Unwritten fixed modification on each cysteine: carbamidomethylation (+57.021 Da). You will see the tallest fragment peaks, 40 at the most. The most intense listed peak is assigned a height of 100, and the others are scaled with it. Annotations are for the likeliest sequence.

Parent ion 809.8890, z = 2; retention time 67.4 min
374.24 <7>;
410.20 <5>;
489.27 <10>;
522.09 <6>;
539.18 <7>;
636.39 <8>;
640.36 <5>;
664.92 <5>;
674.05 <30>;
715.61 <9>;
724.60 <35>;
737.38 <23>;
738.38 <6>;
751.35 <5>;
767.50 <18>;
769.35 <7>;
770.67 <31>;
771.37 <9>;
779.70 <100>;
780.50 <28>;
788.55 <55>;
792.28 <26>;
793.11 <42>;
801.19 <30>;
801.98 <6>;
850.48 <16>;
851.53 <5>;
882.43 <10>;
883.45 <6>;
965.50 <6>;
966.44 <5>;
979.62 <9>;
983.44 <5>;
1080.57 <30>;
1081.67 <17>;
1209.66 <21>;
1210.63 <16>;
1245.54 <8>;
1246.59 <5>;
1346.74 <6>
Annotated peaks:
374.24,y3
410.20,b3
489.27,y4
522.09,b4-NH3
539.18,b4
636.39,y5
640.36,b5
664.92,y11-H2O++
674.05,y11++
724.60,y12++
737.38,y6
738.38,y6 M+1
751.35,b6-H2O
769.35,b6
801.19,prec-H2O++
850.48,y7
851.53,y7 M+1
882.43,b7
883.45,b7 M+1
965.50,b8-H2O
979.62,y8
983.44,b8
1080.57,y9
1081.67,y9 M+1
1209.66,y10
1210.63,y10 M+1
1245.54,b10
1246.59,b10 M+1
1346.74,y11
Call: [Carbamyl]-QTHETELTFDQVK
Estimated confidence: 0.85
Next best: anything else (prob. 0.15)
PTMs: carbamylation on the N-terminus | Formula: C69H107N19O26 | Precursor error: -0.0 ppm | Explained intensity: 52% | Backbone bonds with an ion: 10 of 12 | Protein match: RNA polymerase sigma factor SigA (sigA, P06224) | Organism: Bacillus subtilis

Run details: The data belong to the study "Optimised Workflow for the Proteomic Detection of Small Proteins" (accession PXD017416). Derived from Bacillus subtilis subsp. subtilis str. 168. Recorded for this sample: strain: 168 trp+; material: cells; extract: Lys-C digest; method: LTQ Orbitrap Elite, CID. The fragments were produced by CID. Expect fragment mass errors of up to 0.5 m/z.